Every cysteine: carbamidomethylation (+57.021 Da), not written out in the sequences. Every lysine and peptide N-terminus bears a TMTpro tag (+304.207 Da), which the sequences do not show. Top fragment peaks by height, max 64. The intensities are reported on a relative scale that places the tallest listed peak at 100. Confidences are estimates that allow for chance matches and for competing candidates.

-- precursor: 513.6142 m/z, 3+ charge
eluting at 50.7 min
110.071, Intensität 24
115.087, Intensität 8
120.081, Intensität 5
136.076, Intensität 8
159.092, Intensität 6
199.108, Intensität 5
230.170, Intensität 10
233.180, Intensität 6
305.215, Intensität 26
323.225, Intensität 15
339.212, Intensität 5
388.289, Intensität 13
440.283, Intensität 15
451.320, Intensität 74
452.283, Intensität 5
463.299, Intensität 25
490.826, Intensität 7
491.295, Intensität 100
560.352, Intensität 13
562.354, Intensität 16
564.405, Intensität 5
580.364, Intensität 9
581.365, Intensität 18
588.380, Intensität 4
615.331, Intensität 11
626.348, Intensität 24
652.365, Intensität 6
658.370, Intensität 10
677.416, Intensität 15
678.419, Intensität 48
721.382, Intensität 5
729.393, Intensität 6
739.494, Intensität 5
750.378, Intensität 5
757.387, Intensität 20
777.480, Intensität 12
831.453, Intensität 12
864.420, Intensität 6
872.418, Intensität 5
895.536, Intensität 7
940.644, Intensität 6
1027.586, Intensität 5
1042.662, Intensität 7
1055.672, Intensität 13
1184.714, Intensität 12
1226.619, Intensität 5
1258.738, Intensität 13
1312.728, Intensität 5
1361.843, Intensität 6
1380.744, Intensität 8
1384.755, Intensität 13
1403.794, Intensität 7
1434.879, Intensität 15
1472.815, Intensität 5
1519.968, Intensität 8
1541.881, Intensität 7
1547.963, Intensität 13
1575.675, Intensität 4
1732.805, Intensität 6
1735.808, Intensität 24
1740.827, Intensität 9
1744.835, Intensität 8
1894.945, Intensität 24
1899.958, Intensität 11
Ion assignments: immonium W 159.092; intact tag 305.215; y3^2 339.212; y1 451.320; a1 463.299; b1 491.295; a2 560.352; y2-18 562.354; y2 580.364; y3 677.416
Best candidate: WPCNPEK
Posterior probability: 0.85
Modified residues: only the fixed ones; Elemental formula: C57[13C]14H109N13[15N]4O18S; Theoretical neutral mass: 1537.8208 Da; Error: -0.0 ppm; Explained intensity: 34%; Measured neutral mass: 1537.821 Da; Order not fixed by the main ion series: P2-N4

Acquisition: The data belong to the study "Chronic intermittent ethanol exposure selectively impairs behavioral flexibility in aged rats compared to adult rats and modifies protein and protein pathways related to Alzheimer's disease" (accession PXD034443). The sample under study is from Rattus norvegicus. Experimental condition: material: hippocampus; time: aged (70 weeks old at start); tmt mix: ethanol gavage and water gavage rats; fraction: 9. Proteolysis was carried out with trypsin. Run on Q Exactive HF.